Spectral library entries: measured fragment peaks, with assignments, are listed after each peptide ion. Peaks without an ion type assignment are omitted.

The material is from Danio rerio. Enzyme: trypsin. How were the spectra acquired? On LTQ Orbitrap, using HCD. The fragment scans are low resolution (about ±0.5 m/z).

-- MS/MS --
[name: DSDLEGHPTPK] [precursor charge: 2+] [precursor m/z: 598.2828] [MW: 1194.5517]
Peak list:
129.10,96% (y1-18)
147.11,36% (y1)
175.11,55% (a2)
185.04,26% (b2-18)
202.92,36% (b2)
244.28,67% (y2)
300.11,65% (b3-18)
318.22,60% (b3)
442.23,42% (y4)
636.43,93% (y6)
637.33,21% (y6 iso1)
754.32,41% (b7)
765.34,100% (y7)
766.26,31% (y7 iso1)
878.37,37% (y8)
952.45,36% (b9)
993.48,28% (y9)
1049.40,15% (b10)
Est. probability: 99%